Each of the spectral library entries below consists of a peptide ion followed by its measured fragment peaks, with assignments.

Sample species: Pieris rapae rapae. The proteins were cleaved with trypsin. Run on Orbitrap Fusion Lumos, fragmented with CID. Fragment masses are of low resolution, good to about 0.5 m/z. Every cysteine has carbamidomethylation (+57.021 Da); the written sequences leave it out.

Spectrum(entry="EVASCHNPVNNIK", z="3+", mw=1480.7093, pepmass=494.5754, peaks=[
    (201.04, 31),
    (254.06, 36),
    (281.96, 39),
    (308.92, 66),
    (325.98, 42),
    (326.91, 40),
    (342.86, 267, "y6++ or b6++"),
    (368.92, 87),
    (380.77, 58),
    (391.35, 59),
    (395.02, 113, "y10+++"),
    (398.84, 31),
    (413.93, 80),
    (418.75, 233, "y11+++"),
    (423.91, 33),
    (427.79, 39),
    (430.96, 58),
    (432.93, 38),
    (438.25, 41),
    (439.14, 70),
    (441.76, 37),
    (442.97, 74),
    (445.69, 104),
    (449.06, 41),
    (450.93, 34),
    (452.87, 65),
    (457.98, 52),
    (459.02, 160),
    (460.00, 974),
    (461.02, 48),
    (462.16, 41),
    (466.85, 41),
    (468.04, 126),
    (468.65, 45),
    (469.71, 115),
    (471.12, 35),
    (472.33, 51),
    (473.14, 41),
    (473.84, 36),
    (474.72, 218),
    (475.86, 723),
    (476.82, 850),
    (477.97, 110),
    (480.14, 38),
    (481.14, 50),
    (482.82, 999),
    (483.53, 139),
    (484.48, 69),
    (485.24, 258),
    (486.18, 209),
    (488.13, 324, "y4"),
    (489.03, 46, "y4 iso1"),
    (548.38, 220, "y9++"),
    (549.21, 63),
    (589.20, 32),
    (591.98, 287, "y10++"),
    (592.79, 47),
    (605.12, 33),
    (621.05, 33),
    (627.20, 128, "y11++"),
    (627.88, 120),
    (684.23, 33),
    (780.23, 137, "b7-H2O"),
    (789.18, 143)
])
Match probability: 98%

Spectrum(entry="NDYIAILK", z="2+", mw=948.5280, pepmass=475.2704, peaks=[
    (161.95, 102),
    (178.08, 74),
    (202.03, 52, "a2"),
    (207.04, 72),
    (217.12, 89),
    (230.11, 123, "b2"),
    (233.09, 97),
    (235.00, 78),
    (245.02, 65),
    (260.13, 60, "y2"),
    (277.05, 68),
    (309.13, 129),
    (337.65, 115),
    (347.97, 60),
    (349.98, 60),
    (357.12, 59),
    (358.72, 495),
    (360.06, 388),
    (362.14, 47),
    (392.10, 49),
    (393.16, 149, "b3"),
    (394.17, 77),
    (402.74, 597),
    (403.99, 92),
    (415.15, 77),
    (437.48, 64),
    (440.29, 101),
    (441.06, 90),
    (442.97, 50),
    (444.26, 210, "y4"),
    (445.24, 103),
    (447.08, 231),
    (449.55, 62),
    (452.16, 57),
    (453.73, 85),
    (457.06, 248),
    (458.02, 455),
    (458.84, 178),
    (461.12, 60),
    (463.99, 46),
    (464.81, 100),
    (466.90, 999),
    (467.74, 243),
    (489.20, 95, "b4-NH3"),
    (506.23, 53, "b4"),
    (519.75, 81),
    (530.17, 366),
    (557.30, 267, "y5"),
    (558.22, 62, "y5 iso1"),
    (560.33, 162),
    (576.77, 103),
    (585.76, 48),
    (591.23, 106),
    (641.08, 82),
    (647.94, 92),
    (674.31, 140),
    (707.29, 246),
    (708.10, 52),
    (716.34, 373),
    (717.30, 105),
    (720.32, 335, "y6"),
    (721.38, 200, "y6 iso1"),
    (722.31, 48),
    (804.39, 60)
])
Match probability: 98%

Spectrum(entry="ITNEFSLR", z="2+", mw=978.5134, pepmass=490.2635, peaks=[
    (175.13, 42, "y1"),
    (183.12, 48),
    (187.10, 149, "a2"),
    (215.11, 266, "b2"),
    (216.10, 52),
    (269.83, 33),
    (278.99, 46),
    (279.90, 42),
    (288.10, 55, "y2"),
    (310.96, 67),
    (329.10, 38, "b3"),
    (333.04, 30),
    (359.09, 43),
    (375.25, 198, "y3"),
    (383.05, 123, "y6++"),
    (388.67, 31),
    (401.96, 35),
    (403.18, 43),
    (409.87, 49),
    (423.20, 56),
    (429.95, 33),
    (433.41, 101),
    (434.17, 74),
    (435.11, 34),
    (438.44, 33),
    (443.88, 31),
    (450.46, 36),
    (453.75, 81),
    (455.07, 187),
    (455.96, 86),
    (456.93, 42),
    (458.15, 241, "b4"),
    (459.09, 53, "b4 iso1"),
    (467.93, 41),
    (468.93, 49),
    (469.93, 40),
    (470.89, 33),
    (471.99, 328),
    (472.94, 432),
    (473.96, 184),
    (477.85, 281),
    (478.61, 67),
    (480.30, 65),
    (481.08, 571, "precursor-H2O++"),
    (481.75, 601),
    (483.61, 544),
    (484.25, 126),
    (522.22, 319, "y4"),
    (523.29, 86, "y4 iso1"),
    (585.63, 46),
    (605.13, 56, "b5"),
    (629.45, 235),
    (630.51, 80),
    (633.94, 33),
    (651.25, 171, "y5"),
    (652.26, 81, "y5 iso1"),
    (660.97, 43),
    (686.37, 48),
    (760.34, 42),
    (765.27, 999, "y6"),
    (766.26, 425, "y6 iso1"),
    (866.42, 170, "y7"),
    (867.24, 94, "y7 iso1"),
    (877.25, 60)
])
Match probability: 99%